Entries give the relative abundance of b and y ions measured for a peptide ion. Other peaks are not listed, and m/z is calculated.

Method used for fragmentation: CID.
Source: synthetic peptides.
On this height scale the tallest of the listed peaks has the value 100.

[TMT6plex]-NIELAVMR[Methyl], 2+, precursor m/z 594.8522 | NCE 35
189.1346	22.0 y1+
245.6440	4.0 y4++
302.1860	2.0 y5++
320.1751	3.0 y2+
344.2131	33.0 b1+
419.2435	4.0 y3+
457.2972	20.0 b2+
490.2806	16.0 y4+
586.3398	100.0 b3+
603.3647	31.0 y5+
699.4238	38.0 b4+
732.4073	30.0 y6+
770.4610	64.0 b5+
845.4913	38.0 y7+
869.5294	88.0 b6+
1000.5699	57.0 b7+

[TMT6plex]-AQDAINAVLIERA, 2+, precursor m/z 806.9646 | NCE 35
246.1561	4.0 y2+
301.2073	13.0 b1+
350.7213	1.0 y6++
375.1987	3.0 y3+
488.2827	5.0 y4+
499.8033	1.0 y9++
601.3668	11.0 y5+
615.3300	100.0 b4+
700.4352	8.0 y6+
728.4140	15.0 b5+
762.4408	42.0 b12++
771.4723	81.0 y7+
842.4570	13.0 b6+
885.5153	19.0 y8+
913.4941	27.0 b7+
998.5993	95.0 y9+
1012.5625	32.0 b8+
1125.6465	22.0 b9+
1238.7306	9.0 b10+
1312.7219	24.0 y12+
1367.7732	10.0 b11+